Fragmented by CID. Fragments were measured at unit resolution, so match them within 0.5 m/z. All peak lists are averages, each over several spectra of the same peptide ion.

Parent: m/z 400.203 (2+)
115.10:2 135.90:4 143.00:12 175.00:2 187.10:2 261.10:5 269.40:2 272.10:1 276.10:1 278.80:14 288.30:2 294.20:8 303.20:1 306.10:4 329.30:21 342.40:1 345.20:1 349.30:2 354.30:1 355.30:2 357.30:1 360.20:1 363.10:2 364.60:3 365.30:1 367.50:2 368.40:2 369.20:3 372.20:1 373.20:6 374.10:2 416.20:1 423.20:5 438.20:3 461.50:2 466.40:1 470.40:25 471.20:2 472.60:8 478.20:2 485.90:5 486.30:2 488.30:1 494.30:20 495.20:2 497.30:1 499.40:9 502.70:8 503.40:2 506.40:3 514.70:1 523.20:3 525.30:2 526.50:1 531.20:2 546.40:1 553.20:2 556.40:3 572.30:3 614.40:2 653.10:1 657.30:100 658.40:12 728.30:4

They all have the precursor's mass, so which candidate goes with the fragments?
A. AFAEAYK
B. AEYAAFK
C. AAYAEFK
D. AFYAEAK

C, i.e. AAYAEFK.

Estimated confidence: secure
Ion assignments: {"y5": 657.30, "y5(2+)": 329.30, "y4": 494.30, "b2": 143.00, "y5 iso1": 658.40, "y2": 294.20, "y3": 423.20, "b3": 306.10, "y6": 728.30, "y4 iso1": 495.20}